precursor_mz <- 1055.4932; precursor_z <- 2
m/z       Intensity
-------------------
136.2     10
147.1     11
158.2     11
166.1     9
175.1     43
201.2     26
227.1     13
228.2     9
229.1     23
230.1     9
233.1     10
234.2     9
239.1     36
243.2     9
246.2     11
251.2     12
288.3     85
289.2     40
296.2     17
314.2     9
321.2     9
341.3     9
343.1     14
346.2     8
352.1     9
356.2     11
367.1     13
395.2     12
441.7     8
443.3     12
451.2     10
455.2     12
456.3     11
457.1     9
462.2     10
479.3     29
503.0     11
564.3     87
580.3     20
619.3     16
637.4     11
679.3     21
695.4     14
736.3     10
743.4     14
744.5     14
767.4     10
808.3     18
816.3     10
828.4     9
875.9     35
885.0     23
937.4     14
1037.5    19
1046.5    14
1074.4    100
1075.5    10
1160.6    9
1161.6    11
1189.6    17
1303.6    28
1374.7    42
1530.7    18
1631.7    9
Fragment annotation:
ion	m/z
y1-17	158.2
y1	175.1
a2	201.2
b2	229.1
y2	288.3
a3	314.2
a4	451.2
b4	479.3
y4	564.3
b5	580.3
b6-18	619.3
b6	637.4
y5	679.3
b7	736.3
y6	808.3
y14^2+	816.3
y15-18^2+	875.9
y15^2+	885.0
y7	937.4
precursor-18^2+	1046.5
y8	1074.4
y8 isotope	1075.5
y9	1189.6
y10	1303.6
y11	1374.7
y13	1530.7
y14	1631.7
Rank 1: DLIHTGVANDHEEDFELR [0.99]
Mods: none; Chemical formula: C90H136N26O33; Calculated monoisotopic mass: 2108.9763 Da; Intensity explained: 62%; Protein: Transportin-3 (TNPO3, Q9Y5L0); Protein positions: 801-818; Protein's organism: Homo sapiens; Precursor neutral mass: 2108.972 Da

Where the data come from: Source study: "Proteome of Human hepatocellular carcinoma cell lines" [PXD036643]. Origin (species): Homo sapiens. Digestion: trypsin. Which instrument and fragmentation? Q Exactive HF and HCD. The fragment scans are low resolution (about ±0.5 m/z).